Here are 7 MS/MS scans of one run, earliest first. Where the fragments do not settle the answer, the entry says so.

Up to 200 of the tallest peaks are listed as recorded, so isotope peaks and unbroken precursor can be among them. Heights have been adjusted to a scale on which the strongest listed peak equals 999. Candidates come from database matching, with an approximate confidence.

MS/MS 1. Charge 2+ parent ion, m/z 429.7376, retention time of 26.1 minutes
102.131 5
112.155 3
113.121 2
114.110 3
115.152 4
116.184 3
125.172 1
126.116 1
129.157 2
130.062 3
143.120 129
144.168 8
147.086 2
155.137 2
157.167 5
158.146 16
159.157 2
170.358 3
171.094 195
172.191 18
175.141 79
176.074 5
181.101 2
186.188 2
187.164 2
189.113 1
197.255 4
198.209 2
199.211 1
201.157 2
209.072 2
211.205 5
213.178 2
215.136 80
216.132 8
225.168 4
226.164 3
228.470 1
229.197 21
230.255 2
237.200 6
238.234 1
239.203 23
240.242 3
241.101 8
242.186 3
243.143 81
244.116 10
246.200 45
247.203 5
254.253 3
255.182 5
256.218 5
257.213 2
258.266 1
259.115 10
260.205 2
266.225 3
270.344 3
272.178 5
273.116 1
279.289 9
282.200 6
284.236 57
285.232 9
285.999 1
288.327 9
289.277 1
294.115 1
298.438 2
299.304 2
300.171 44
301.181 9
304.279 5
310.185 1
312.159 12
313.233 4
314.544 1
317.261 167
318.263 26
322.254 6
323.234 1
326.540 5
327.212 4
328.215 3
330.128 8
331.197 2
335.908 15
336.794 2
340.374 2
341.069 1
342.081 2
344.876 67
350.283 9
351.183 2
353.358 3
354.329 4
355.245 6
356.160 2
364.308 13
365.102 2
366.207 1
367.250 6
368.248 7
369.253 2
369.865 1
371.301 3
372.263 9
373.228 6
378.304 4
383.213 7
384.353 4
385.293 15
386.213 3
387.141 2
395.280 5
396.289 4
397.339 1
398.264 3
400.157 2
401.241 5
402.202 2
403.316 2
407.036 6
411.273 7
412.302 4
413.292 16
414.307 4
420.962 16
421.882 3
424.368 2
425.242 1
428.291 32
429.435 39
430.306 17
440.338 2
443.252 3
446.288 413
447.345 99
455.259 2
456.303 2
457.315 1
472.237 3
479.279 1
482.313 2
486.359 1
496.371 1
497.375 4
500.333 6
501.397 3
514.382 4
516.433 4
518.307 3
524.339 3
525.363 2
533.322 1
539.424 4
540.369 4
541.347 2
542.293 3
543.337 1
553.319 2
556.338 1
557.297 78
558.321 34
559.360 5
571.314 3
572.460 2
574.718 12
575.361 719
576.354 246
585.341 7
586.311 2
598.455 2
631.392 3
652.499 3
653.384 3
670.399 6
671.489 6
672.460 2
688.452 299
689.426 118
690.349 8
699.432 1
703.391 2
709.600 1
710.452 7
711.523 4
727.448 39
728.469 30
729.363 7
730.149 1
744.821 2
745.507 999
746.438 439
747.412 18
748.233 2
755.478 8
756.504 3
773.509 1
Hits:
#1 LGLEEAAR: 60%
Fragment matches:
a2: 143.120
y3-NH3: 300.171

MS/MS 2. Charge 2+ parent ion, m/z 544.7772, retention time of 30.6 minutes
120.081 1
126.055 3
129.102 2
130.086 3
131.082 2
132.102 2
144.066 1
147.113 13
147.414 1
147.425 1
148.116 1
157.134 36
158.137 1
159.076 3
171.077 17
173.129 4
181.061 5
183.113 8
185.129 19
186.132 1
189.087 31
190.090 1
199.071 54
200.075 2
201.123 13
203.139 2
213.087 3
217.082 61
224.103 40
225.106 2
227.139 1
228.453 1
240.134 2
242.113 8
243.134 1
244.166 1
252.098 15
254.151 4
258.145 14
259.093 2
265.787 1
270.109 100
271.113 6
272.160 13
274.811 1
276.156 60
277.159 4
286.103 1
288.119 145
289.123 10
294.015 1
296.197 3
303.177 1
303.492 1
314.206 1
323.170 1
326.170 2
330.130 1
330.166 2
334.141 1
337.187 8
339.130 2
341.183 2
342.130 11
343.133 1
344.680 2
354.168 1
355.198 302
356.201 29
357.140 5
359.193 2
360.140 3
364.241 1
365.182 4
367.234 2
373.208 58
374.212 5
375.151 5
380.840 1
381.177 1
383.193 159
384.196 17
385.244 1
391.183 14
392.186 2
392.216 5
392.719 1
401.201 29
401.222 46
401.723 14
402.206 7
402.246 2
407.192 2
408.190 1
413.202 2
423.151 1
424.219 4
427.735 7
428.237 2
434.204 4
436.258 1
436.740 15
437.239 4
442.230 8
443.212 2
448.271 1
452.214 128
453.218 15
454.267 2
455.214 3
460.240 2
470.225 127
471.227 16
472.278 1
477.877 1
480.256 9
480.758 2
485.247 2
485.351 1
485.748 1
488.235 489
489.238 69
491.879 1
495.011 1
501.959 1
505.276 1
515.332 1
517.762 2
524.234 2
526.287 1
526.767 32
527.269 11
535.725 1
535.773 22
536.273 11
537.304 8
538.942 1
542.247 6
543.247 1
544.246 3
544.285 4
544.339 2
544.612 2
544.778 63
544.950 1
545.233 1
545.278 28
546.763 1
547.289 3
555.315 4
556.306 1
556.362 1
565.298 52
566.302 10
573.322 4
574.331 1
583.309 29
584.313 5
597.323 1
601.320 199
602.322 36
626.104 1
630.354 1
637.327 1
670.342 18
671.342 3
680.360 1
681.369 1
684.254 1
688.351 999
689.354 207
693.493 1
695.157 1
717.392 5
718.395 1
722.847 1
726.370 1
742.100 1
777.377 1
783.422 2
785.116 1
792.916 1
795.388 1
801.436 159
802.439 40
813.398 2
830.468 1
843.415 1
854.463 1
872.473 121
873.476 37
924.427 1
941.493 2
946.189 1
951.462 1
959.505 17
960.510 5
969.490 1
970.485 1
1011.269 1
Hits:
#1 ESAISLPDEK: 99%
Fragment matches:
y1-H2O: 129.102
y1-NH3: 130.086
internal-SA-CO: 131.082
y1: 147.113
y1 iso1: 148.116
internal-AI-CO: 157.134
internal-AI-CO iso1: 158.137
internal-SA: 159.076
internal-IS-CO: 173.129
internal-IS-H2O: 183.113
internal-AI: 185.129
internal-AI iso1: 186.132
a2: 189.087
a2 iso1: 190.090
b2-H2O: 199.071
b2-H2O iso1: 200.075
internal-IS: 201.123
internal-PD: 213.087
b2: 217.082
internal-SAI-H2O: 254.151
y2-H2O: 258.145
b3-H2O: 270.109
b3-H2O iso1: 271.113
internal-SAI: 272.160
y2: 276.156
y2 iso1: 277.159
b3: 288.119
b3 iso1: 289.123
internal-ISL-H2O: 296.197
internal-ISL: 314.206
internal-LPD: 326.170
internal-PDE: 342.130
internal-PDE iso1: 343.133
y6++: 344.680
internal-SAIS: 359.193
a4: 373.208
a4 iso1: 374.212
b4-H2O: 383.193
b4-H2O iso1: 384.196
internal-AISL: 385.244
y3: 391.183
y3 iso1: 392.186
y7-H2O++: 392.216
y7-H2O++ iso1: 392.719
b4: 401.201
y7++: 401.222
y7++ iso1: 401.723
b4 iso1: 402.206
internal-SLPD: 413.202
y8-H2O++: 427.735
y8-H2O++ iso1: 428.237
y8++: 436.740
y8++ iso1: 437.239
internal-LPDE: 455.214
a5: 460.240
b5-H2O: 470.225
b5-H2O iso1: 471.227
y9++: 480.256
y9++ iso1: 480.758
b5: 488.235
b5 iso1: 489.238
parent-H2O++: 535.773
parent-H2O++ iso1: 536.273
parent++: 544.778
parent++ iso1: 545.278
a6: 573.322
a6 iso1: 574.331
b6-H2O: 583.309
b6-H2O iso1: 584.313
b6: 601.320
b6 iso1: 602.322
y6-H2O: 670.342
y6-H2O iso1: 671.342
b7-H2O: 680.360
b7-H2O iso1: 681.369
y6: 688.351
y6 iso1: 689.354
y7-H2O: 783.422
b8-H2O: 795.388
y7: 801.436
y7 iso1: 802.439
b8: 813.398
y8-H2O: 854.463
y8: 872.473
y8 iso1: 873.476
b9-H2O: 924.427
y9-H2O: 941.493
y9: 959.505
y9 iso1: 960.510

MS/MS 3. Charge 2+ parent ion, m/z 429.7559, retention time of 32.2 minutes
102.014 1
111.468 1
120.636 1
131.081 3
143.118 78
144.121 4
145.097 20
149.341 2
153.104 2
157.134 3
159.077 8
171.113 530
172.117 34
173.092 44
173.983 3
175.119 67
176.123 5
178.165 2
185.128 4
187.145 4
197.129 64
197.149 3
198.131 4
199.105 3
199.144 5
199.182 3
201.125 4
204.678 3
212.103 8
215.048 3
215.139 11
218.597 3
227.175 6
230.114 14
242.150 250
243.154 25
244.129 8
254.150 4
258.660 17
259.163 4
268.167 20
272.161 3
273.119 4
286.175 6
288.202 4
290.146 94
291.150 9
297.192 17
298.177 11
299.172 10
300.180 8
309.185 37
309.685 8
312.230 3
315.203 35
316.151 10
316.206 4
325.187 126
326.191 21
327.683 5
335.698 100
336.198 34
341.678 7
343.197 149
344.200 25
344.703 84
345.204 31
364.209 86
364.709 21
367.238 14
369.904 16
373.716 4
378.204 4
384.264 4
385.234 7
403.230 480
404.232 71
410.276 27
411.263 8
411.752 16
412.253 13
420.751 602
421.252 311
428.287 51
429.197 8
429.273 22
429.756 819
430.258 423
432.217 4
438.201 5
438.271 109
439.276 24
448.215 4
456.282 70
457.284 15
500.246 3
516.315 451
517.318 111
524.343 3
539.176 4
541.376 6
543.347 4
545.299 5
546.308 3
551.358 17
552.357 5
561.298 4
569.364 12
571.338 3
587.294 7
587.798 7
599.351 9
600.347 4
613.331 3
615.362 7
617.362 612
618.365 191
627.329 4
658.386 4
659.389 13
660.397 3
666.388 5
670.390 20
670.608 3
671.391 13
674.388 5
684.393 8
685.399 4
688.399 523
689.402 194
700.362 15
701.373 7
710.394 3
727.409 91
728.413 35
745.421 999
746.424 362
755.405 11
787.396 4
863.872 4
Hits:
#1 LGATILDR: 99%
Fragment matches:
a2: 143.118
a2 iso1: 144.121
internal-AT-CO: 145.097
b2-H2O: 153.104
b2: 171.113
b2 iso1: 172.117
internal-AT: 173.092
y1: 175.119
y1 iso1: 176.123
internal-TI-CO: 187.145
internal-TI-H2O: 197.129
internal-TI-H2O iso1: 198.131
internal-IL-CO: 199.182
internal-GAT-H2O: 212.103
internal-TI: 215.139
internal-IL: 227.175
internal-GAT: 230.114
b3: 242.150
b3 iso1: 243.154
y4++: 258.660
y4++ iso1: 259.163
internal-ATI-H2O: 268.167
y2-NH3: 273.119
internal-ATI: 286.175
y2: 290.146
y2 iso1: 291.150
y5-H2O++: 300.180
y5++: 309.185
y5++ iso1: 309.685
a4: 315.203
a4 iso1: 316.206
b4-H2O: 325.187
b4-H2O iso1: 326.191
y6-H2O++: 335.698
y6-H2O++ iso1: 336.198
b4: 343.197
b4 iso1: 344.200
y6++: 344.703
y6++ iso1: 345.204
y7-H2O++: 364.209
y7-H2O++ iso1: 364.709
y3: 403.230
y3 iso1: 404.232
parent-H2O++: 420.751
parent-H2O++ iso1: 421.252
a5: 428.287
parent++: 429.756
parent++ iso1: 430.258
b5-H2O: 438.271
b5-H2O iso1: 439.276
b5: 456.282
b5 iso1: 457.284
y4: 516.315
y4 iso1: 517.318
b6-H2O: 551.358
b6-H2O iso1: 552.357
b6: 569.364
y5-H2O: 599.351
y5: 617.362
y5 iso1: 618.365
b7-H2O: 666.388
y6-H2O: 670.390
y6-H2O iso1: 671.391
b7: 684.393
b7 iso1: 685.399
y6: 688.399
y6 iso1: 689.402
y7-H2O: 727.409
y7-H2O iso1: 728.413
y7: 745.421
y7 iso1: 746.424

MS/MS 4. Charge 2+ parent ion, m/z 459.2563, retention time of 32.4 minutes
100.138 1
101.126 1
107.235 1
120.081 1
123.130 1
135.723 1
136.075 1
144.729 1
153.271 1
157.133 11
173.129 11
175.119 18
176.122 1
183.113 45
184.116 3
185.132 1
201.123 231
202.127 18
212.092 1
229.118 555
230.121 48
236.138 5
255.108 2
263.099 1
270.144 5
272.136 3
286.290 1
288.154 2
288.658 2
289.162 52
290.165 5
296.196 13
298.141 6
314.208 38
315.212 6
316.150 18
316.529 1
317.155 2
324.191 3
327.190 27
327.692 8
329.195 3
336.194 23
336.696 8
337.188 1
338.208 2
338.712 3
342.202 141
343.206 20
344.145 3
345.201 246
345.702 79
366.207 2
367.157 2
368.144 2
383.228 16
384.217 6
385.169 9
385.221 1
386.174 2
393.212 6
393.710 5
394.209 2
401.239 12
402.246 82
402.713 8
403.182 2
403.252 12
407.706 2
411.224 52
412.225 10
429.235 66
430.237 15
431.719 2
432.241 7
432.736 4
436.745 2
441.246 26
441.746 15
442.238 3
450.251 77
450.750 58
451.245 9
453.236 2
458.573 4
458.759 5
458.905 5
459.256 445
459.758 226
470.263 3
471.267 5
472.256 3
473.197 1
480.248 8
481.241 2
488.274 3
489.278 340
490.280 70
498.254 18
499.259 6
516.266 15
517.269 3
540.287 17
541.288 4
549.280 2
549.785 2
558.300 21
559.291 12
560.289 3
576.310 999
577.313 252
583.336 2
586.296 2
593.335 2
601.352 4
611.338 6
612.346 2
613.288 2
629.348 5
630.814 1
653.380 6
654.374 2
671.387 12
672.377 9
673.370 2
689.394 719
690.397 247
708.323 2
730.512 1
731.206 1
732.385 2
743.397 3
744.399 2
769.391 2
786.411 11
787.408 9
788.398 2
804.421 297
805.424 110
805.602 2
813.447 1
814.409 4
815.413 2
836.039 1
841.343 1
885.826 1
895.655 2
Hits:
#1 LDISSLNR: 99%
Fragment matches:
y1: 175.119
y1 iso1: 176.122
a2: 201.123
a2 iso1: 202.127
b2: 229.118
b2 iso1: 230.121
y4-H2O++: 236.138
internal-ISS-H2O: 270.144
y2-NH3: 272.136
internal-ISS: 288.154
y5++: 288.658
y2: 289.162
y2 iso1: 290.165
internal-DIS-H2O: 298.141
a3: 314.208
a3 iso1: 315.212
internal-DIS: 316.150
internal-DIS iso1: 317.155
b3-H2O: 324.191
y6-H2O++: 336.194
y6-H2O++ iso1: 336.696
b3: 342.202
b3 iso1: 343.206
y6++: 345.201
y6++ iso1: 345.702
a4: 401.239
y3: 402.246
y7++: 402.713
internal-DISS: 403.182
y3 iso1: 403.252
b4-H2O: 411.224
b4-H2O iso1: 412.225
b4: 429.235
b4 iso1: 430.237
parent-H2O++: 450.251
parent-H2O++ iso1: 450.750
parent++: 459.256
parent++ iso1: 459.758
y4-H2O: 471.267
y4-NH3: 472.256
a5: 488.274
y4: 489.278
y4 iso1: 490.280
b5-H2O: 498.254
b5-H2O iso1: 499.259
b5: 516.266
b5 iso1: 517.269
y5-H2O: 558.300
y5: 576.310
y5 iso1: 577.313
a6: 601.352
b6-H2O: 611.338
b6-H2O iso1: 612.346
b6: 629.348
y6-H2O: 671.387
y6: 689.394
y6 iso1: 690.397
b7: 743.397
b7 iso1: 744.399
y7-H2O: 786.411
y7-H2O iso1: 787.408
y7: 804.421
y7 iso1: 805.424

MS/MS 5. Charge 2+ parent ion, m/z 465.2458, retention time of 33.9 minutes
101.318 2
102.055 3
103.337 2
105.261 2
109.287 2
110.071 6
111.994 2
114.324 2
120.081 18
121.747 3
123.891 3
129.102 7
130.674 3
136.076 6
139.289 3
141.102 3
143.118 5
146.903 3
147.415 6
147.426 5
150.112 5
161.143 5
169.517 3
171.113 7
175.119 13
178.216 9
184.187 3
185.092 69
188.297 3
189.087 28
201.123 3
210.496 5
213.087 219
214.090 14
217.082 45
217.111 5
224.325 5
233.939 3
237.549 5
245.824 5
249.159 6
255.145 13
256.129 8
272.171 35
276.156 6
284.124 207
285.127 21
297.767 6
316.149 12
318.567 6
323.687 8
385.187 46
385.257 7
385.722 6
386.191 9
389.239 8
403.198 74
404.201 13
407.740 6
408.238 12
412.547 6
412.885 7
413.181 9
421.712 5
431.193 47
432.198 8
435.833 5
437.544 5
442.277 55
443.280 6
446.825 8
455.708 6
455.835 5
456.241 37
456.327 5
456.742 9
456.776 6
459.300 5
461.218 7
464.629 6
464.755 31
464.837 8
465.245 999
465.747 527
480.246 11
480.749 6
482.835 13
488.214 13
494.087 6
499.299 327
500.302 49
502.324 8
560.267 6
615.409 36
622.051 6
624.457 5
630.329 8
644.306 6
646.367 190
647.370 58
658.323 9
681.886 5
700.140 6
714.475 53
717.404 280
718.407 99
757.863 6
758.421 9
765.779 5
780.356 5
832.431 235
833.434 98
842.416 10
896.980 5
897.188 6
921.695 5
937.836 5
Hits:
#1 PDAFGGLPR: 99%
Fragment matches:
imm(F): 120.081
internal-GL-CO: 143.118
internal-GL: 171.113
y1: 175.119
a2: 185.092
b2: 213.087
b2 iso1: 214.090
y2-NH3: 255.145
a3: 256.129
y2: 272.171
b3: 284.124
b3 iso1: 285.127
y6++: 323.687
y3: 385.257
a4: 403.198
a4 iso1: 404.201
b4-H2O: 413.181
b4: 431.193
b4 iso1: 432.198
y4: 442.277
y4 iso1: 443.280
parent-H2O++: 456.241
parent-H2O++ iso1: 456.742
parent++: 465.245
parent++ iso1: 465.747
b5: 488.214
y5: 499.299
y5 iso1: 500.302
y6: 646.367
y6 iso1: 647.370
b7: 658.323
y7: 717.404
y7 iso1: 718.407
y8: 832.431
y8 iso1: 833.434

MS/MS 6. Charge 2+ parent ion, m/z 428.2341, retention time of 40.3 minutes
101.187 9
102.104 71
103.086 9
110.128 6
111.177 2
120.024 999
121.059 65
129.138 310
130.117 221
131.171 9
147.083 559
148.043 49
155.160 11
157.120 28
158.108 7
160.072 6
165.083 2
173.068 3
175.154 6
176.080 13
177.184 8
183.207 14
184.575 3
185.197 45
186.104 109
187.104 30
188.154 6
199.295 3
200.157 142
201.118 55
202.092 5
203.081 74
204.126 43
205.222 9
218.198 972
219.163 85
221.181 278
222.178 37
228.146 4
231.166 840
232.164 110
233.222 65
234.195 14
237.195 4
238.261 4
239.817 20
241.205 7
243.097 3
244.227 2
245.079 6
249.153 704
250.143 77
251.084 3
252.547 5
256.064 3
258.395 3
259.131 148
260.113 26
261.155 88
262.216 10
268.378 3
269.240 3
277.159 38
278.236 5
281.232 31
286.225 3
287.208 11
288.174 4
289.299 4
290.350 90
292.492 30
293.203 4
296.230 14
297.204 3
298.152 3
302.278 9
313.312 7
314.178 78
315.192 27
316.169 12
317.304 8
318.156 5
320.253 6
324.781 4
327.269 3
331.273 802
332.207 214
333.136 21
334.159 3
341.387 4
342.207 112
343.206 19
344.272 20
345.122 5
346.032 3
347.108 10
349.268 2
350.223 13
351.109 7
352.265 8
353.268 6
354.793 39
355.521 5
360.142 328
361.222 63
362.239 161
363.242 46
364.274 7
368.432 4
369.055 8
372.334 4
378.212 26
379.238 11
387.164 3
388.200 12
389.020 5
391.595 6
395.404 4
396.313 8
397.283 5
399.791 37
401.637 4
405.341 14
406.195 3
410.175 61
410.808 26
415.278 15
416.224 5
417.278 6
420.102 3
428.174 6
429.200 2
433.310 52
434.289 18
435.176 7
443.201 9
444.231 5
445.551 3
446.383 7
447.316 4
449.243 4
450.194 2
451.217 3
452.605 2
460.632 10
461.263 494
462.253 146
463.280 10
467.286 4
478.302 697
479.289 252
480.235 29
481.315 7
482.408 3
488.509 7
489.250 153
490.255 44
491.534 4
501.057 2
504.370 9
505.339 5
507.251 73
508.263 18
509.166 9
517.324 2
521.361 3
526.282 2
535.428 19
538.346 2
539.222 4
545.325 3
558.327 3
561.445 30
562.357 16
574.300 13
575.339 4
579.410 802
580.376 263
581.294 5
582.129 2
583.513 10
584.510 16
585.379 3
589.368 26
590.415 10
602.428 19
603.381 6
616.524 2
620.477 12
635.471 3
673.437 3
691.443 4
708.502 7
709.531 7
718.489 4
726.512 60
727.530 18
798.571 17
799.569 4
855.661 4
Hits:
#1 EFTFLAK: 60%
Fragment matches:
y4: 478.302

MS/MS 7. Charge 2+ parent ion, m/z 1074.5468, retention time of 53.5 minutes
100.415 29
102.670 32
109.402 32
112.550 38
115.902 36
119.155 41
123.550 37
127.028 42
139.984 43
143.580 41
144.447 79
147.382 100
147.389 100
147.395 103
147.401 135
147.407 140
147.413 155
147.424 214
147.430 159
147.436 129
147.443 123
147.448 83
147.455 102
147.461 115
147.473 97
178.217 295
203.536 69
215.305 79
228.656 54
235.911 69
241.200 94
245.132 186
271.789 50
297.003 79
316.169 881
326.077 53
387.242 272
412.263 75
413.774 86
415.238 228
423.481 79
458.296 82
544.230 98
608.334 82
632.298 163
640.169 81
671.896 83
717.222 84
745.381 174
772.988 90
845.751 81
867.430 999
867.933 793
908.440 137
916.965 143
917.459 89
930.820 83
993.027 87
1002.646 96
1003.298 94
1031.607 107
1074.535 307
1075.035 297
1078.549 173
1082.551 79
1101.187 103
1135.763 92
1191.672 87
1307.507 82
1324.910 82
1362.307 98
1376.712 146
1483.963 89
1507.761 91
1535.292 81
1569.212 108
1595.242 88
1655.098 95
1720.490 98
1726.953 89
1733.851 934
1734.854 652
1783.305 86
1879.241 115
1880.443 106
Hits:
#1 MLAVPEMGLQGLYIGSSPER: 90%
Fragment matches:
b2: 245.132
b3: 316.169
a4: 387.242
b4: 415.238
y6: 632.298
y7: 745.381
y16++: 867.430
y16++ iso1: 867.933
y8: 908.440
y17++: 916.965
y17++ iso1: 917.459
y10: 1078.549
y13: 1376.712
y14: 1507.761
y16: 1733.851
y16 iso1: 1734.854

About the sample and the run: Recorded for this sample: run type: standard. The technique used to fragment the peptides was HCD. Source: synthetic peptides.